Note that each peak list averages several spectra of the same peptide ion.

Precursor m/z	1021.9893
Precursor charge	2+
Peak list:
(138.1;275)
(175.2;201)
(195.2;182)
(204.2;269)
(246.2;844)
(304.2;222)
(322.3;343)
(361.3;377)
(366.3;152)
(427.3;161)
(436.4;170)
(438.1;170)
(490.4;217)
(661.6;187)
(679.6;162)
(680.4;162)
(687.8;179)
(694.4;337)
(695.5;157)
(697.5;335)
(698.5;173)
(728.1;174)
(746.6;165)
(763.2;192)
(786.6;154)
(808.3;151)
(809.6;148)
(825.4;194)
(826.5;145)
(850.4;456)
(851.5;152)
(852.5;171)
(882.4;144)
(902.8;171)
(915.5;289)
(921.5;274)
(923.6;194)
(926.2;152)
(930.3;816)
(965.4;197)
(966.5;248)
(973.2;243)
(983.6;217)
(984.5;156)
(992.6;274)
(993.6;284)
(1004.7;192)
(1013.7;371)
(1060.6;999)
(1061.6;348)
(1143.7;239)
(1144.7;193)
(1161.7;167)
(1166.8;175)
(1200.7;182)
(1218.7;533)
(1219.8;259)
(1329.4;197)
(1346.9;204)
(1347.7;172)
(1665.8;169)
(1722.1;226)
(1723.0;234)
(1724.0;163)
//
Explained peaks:
| m/z | ion |
|---|---|
| 175.2 | y1 +R |
| 246.2 | y2 +A |
| 361.3 | y3 +N[Deamidated] |
| 694.4 | y6 +SMD |
| 850.4 | y8 +GV |
| 1060.6 | y10 +PI |
| 1161.7 | y11 +T |
| 1218.7 | y12 +G |
| 1346.9 | y13 +Q |
| 930.3 | y18²⁺ |
| 322.3 | b3 +ALH |
| 436.4 | b5 +GG |
| 697.5 | b7 +NF |
| 825.4 | b8 +Q |
| 882.4 | b9 +G |
| 983.6 | b10 +T |
| 1143.7 | y11-H2O |
| 1200.7 | y12-H2O |
| 852.5 | y17-H2O²⁺ |
| 304.2 | b3-H2O |
| 680.4 | b7-NH3 |
| 966.5 | b10-NH3 |
| 1665.8 | b17-NH3 |
| 695.5 | y6 isotope |
| 698.5 | b7 isotope |
| 851.5 | y8 isotope |
| 984.5 | b10 isotope |
| 1061.6 | y10 isotope |
| 1219.8 | y12 isotope |
Hits:
#1 ALHGGNFQGTPIGVSMDN[Deamidated]AR 99%
PTMs: deamidation on N18
Theoretical neutral mass: 2041.9640 Da
Source protein: Phenylalanine/tyrosine ammonia-lyase (PAL1, Q8VXG7)
Residues: 381-400
Organism: Zea mays
Residues the ladder does not order: A1-L2, N6-F7, P11-I12, G13-V14, S15-D17

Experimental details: In terms of species, the sample is from Zea mays. Acquired with HCD fragmentation. Fragment masses are of low resolution, good to about 0.5 m/z.